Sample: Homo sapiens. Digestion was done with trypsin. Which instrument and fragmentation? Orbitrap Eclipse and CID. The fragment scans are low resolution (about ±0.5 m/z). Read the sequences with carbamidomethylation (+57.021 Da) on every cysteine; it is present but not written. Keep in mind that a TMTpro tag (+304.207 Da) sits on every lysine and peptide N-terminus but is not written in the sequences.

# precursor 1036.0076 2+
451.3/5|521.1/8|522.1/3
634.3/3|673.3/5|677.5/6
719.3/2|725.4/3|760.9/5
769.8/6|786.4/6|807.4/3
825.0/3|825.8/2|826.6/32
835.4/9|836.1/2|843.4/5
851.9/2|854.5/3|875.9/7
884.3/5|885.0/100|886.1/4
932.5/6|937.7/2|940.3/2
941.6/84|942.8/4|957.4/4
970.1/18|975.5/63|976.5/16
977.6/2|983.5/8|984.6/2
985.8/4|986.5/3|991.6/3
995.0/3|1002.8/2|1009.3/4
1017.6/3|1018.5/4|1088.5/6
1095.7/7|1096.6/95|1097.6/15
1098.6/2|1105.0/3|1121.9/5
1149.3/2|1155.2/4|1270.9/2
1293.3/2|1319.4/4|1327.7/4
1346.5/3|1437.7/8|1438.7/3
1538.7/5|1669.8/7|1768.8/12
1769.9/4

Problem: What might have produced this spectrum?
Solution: {"CFIEEIPDETMVIGN": "very strong"}

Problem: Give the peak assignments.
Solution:
y6	634.3
y9	975.5
y10	1088.5
b3	725.4
b4	854.5
b5	983.5
b6	1096.6
b9	1437.7
b10	1538.7
b11	1669.8
b12	1768.8
y9-18	957.4
a4	826.6
y9 iso1	976.5
b5 iso1	984.6
b6 iso1	1097.6
b9 iso1	1438.7
b12 iso1	1769.9

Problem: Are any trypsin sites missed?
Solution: None present.

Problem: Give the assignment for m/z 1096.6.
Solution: Peak at m/z 1096.6, assigned b6: the first 6 residues (CFIEEI), charge 1+.

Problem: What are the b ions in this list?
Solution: b3, b4, b5, b6, b9, b10, b11 and b12.